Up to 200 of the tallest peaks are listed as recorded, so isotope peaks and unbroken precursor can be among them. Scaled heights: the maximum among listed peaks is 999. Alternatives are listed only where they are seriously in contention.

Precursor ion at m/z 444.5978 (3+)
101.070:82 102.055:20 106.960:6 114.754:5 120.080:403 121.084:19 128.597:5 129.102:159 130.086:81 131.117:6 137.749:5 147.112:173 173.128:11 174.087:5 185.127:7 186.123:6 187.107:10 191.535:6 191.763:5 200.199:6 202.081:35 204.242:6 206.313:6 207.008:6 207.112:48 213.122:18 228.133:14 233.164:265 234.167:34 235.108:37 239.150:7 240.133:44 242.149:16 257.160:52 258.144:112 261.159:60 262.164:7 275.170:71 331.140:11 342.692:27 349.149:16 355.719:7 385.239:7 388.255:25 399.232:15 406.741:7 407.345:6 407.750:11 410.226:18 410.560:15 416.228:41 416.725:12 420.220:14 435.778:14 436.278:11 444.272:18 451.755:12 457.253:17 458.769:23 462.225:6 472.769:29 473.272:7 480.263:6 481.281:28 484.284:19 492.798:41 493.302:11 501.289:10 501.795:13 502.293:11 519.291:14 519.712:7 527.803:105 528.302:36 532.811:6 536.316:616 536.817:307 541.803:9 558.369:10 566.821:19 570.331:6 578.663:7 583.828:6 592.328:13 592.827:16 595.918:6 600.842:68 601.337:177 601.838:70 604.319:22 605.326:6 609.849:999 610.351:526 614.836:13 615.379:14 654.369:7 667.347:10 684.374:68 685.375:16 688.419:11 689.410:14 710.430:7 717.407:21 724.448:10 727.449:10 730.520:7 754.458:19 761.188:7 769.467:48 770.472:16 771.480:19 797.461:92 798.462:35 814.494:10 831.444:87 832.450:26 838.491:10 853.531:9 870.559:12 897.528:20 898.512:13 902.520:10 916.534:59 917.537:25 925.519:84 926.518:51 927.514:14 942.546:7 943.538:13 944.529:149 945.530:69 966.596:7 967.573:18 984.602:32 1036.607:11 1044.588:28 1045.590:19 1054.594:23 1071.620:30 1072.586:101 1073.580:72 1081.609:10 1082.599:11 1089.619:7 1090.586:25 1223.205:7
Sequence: IFSNVRINLQK [confident]
Chemical formula: C60H102N18O16; Theoretical neutral mass: 1330.7721 Da; Precursor error: -0.4 ppm; Protein match: Caveolin-1 (CAV1, Q03135); Residues: 166-176; Species: Homo sapiens; Order taken from the database: I7-N8
Peak annotations:
  101.070 immonium Q
  120.080 immonium F
  121.084 immonium F M+1
  129.102 y1-H2O
  130.086 y1-NH3
  147.112 y1
  174.087 SN-CO internal
  202.081 SN internal
  207.112 FS-CO internal
  228.133 IN internal
  233.164 a2
  234.167 a2 M+1
  235.108 FS internal
  242.149 LQ internal
  257.160 y2-H2O
  258.144 y2-NH3
  261.159 b2
  262.164 b2 M+1
  275.170 y2
  331.140 FSN-H2O internal
  349.149 FSN internal
  388.255 y3
  406.741 b7-H2O(2+)
  435.778 y7(2+)
  436.278 y7(2+) M+1
  457.253 SNVR internal
  472.769 b8(2+)
  473.272 b8(2+) M+1
  484.284 y8-NH3(2+)
  492.798 y8(2+)
  493.302 y8(2+) M+1
  527.803 y9-NH3(2+)
  528.302 y9-NH3(2+) M+1
  536.316 y9(2+)
  536.817 y9(2+) M+1
  600.842 y10-H2O(2+)
  601.337 y10-NH3(2+)
  601.838 y10-NH3(2+) M+1
  609.849 y10(2+)
  610.351 y10(2+) M+1
  615.379 y5
  689.410 a6
  717.407 b6
  754.458 y6-NH3
  771.480 y6
  853.531 y7-NH3
  916.534 a8
  917.537 a8 M+1
  944.529 b8
  945.530 b8 M+1
  967.573 y8-NH3
  1054.594 y9-NH3
  1071.620 y9

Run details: Sample species: Homo sapiens. The proteins had been digested by trypsin. Tandem mass spectra were obtained by HCD.